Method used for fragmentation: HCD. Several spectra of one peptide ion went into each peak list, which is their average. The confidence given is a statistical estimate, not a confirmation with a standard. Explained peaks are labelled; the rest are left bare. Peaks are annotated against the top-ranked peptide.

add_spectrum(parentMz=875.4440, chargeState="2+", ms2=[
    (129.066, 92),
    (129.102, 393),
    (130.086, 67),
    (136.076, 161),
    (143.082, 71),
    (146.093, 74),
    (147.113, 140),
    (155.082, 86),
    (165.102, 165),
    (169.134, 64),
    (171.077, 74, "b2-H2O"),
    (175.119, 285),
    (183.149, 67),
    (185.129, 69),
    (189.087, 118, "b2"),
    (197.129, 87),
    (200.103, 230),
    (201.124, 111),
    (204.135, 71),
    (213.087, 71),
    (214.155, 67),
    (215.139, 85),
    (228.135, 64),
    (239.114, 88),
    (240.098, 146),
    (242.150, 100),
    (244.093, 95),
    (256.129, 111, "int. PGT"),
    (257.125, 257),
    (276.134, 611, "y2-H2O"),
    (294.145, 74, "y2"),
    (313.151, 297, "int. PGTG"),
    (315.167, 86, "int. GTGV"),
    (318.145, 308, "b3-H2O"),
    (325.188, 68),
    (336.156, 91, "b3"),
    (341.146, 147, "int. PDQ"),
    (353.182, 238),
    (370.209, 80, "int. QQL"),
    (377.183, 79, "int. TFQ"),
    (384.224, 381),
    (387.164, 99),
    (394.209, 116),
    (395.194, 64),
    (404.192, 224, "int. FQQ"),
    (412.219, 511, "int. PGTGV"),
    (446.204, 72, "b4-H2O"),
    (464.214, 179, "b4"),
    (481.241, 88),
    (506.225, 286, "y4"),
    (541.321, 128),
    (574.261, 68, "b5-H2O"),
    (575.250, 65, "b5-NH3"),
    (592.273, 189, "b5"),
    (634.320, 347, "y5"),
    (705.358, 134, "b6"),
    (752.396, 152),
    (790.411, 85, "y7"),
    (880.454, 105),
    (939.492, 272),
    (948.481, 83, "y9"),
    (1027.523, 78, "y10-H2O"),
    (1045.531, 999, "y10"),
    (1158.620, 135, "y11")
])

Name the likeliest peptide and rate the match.
STFQQLPGTGVKPDQF (confidence 0.99)